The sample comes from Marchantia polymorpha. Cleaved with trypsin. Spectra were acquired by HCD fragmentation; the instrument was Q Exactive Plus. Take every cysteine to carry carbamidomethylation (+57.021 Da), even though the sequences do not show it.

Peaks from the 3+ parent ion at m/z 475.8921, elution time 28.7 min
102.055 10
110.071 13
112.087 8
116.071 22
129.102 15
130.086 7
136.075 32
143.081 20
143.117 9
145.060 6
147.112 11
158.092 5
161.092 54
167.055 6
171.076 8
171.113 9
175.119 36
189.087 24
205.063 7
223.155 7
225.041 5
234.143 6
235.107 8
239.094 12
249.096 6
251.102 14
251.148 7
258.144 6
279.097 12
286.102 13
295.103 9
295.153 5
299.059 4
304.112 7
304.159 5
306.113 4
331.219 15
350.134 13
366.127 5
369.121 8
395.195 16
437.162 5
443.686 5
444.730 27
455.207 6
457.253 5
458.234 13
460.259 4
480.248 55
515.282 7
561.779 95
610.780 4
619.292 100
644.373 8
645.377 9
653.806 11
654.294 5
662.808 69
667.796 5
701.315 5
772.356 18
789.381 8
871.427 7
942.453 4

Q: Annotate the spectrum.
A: 175.119: y1 +R, 331.219: y2 +R, 460.259: y3 +E, 295.153: y4^2 +E, 789.381: y6 +AE, 395.195: y6^2, 444.730: y7^2 +V, 480.248: y8^2 +A, 561.779: y9^2 +Y, 619.292: y10^2 +D, 662.808: y11^2 +S, 189.087: b2 +TS, 304.112: b3 +D, 158.092: y1-NH3, 701.315: y5-NH3, 772.356: y6-NH3, 871.427: y7-NH3, 942.453: y8-NH3, 610.780: y10-NH3^2, 653.806: y11-H2O^2, 654.294: y11-NH3^2, 171.076: b2-H2O, 286.102: b3-H2O, 161.092: a2, 143.117: internal AV-CO, 171.113: internal AV, 235.107: internal YA, 251.102: internal DY-CO, 279.097: internal DY, 350.134: internal DYA, 366.127: internal SDY, 437.162: internal SDYA, 102.055: E immonium, 112.087: R-NH3 immonium, 136.075: Y immonium

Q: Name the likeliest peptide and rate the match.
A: TSDYAVAEEERR
Est. probability: 99%

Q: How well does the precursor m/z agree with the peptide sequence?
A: With a calculated m/z of 475.8917, the error comes to +0.9 ppm.